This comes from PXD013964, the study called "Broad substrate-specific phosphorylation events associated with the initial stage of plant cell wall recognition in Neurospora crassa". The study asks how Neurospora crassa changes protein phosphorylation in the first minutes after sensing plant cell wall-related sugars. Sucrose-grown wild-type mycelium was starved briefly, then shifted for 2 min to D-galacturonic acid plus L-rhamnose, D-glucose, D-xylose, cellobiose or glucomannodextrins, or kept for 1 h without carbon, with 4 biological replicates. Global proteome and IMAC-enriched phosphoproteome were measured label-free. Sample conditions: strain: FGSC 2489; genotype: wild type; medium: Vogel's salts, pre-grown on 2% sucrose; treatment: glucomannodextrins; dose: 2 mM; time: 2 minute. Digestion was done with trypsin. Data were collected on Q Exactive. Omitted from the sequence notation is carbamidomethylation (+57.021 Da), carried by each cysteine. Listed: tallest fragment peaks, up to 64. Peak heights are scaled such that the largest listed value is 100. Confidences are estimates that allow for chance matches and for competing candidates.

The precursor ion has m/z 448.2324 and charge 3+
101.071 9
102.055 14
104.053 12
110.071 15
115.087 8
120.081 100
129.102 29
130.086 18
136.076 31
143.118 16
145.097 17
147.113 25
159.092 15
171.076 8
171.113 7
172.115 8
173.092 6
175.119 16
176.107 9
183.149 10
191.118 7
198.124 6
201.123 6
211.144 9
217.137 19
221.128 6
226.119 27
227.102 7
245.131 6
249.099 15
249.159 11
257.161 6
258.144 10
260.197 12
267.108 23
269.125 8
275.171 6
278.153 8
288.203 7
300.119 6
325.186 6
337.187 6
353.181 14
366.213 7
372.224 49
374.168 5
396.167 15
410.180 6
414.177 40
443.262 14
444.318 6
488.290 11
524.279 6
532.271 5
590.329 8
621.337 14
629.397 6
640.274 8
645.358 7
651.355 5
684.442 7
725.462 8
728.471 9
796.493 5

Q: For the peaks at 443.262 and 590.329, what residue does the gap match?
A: Subtraction gives 147.067, which matches the residue mass of phenylalanine (F) (147.068).

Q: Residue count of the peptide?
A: Residues: 11.

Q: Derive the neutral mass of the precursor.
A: 1341.675 Da, where the mass equals 3 times (m/z − 1.00728).

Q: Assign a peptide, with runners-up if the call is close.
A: EHFPELFAPQK
Probability correct: 99%

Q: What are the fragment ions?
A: F immonium (120.081), y(3) (372.224), b(3) (414.177), y(1)-H2O (129.102), int. PQ (226.119), y(1) (147.113), b(2) (267.108), y(1)-NH3 (130.086), b(2)-H2O (249.099), H immonium (110.071), b(3)-H2O (396.167), a(1) (102.055), y(4) (443.262), y(2)-NH3 (258.144), Q immonium (101.071), y(5) (590.329), b(5) (640.274), int. PE (227.102), y(2) (275.171), y(2)-H2O (257.161), int. PQ-CO (198.124), int. FPE (374.168)

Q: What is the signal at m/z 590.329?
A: The ion y(5) gives the peak at m/z 590.329; it corresponds to the last 5 residues (FAPQK), charge 1+.

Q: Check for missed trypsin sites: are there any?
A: Zero missed sites.

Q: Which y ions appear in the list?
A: y1, y2, y3, y4 and y5.